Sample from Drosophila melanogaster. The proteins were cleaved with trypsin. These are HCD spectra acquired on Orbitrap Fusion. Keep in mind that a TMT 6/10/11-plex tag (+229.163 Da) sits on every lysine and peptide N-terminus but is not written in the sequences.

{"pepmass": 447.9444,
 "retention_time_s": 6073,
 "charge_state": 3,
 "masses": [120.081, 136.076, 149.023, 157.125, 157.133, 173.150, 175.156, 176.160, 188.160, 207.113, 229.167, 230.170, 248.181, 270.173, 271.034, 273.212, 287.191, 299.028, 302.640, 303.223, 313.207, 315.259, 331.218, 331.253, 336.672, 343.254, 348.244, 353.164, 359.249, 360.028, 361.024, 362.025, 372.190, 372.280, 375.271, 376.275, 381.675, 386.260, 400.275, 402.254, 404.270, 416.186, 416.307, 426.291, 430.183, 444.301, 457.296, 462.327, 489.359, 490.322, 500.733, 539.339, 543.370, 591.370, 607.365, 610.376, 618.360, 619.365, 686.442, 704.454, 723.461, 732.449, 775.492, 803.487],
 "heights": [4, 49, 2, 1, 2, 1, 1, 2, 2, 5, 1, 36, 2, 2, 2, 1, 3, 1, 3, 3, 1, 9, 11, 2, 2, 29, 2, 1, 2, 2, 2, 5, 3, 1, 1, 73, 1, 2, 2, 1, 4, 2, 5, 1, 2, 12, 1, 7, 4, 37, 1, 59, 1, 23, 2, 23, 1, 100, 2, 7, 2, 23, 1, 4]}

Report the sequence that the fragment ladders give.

The precursor's neutral mass is 1340.811 Da, given m/z 447.9444 and charge 3+.

The y series goes from the C-terminus, and its starting value is water plus a proton (19.018):
y1 376.275: +357.257 = K(+229.16)
y2 539.339: +163.064 = Y
y3 610.376: +71.037 = A
y4 723.461: +113.085 = L/I
Intact peptide (MH+) less the final y ion: 618.36 = residues left unassigned

The b series is read from the N-terminus and starts from a proton (1.007):
b1 343.254: +342.247 = L/I with the terminal +229.16
b2 490.322: +147.068 = F
b3 619.365: +129.043 = E
b4 732.449: +113.084 = L/I
b5 803.487: +71.038 = A
Interval from the last b ion to the full peptide (MH+ less H2O): 520.32 = possibly K(+229.16) + Y (order not shown)

The matching sequence is LFELAYK, which has a calculated mass of 1340.811 Da. Note that the steps do not separate L from I.

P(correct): 0.99
Assignments:
b3: 619.365
y1: 376.275
y2: 539.339
immonium Y: 136.076
b2: 490.322
tag ion: 230.170
b1: 343.254
b4: 732.449
a3: 591.370
y3: 610.376
a1: 315.259
a4: 704.454
a2: 462.327
b5: 803.487
immonium F: 120.081
y1-NH3: 359.249
y2²⁺: 270.173
y4: 723.461
a5: 775.492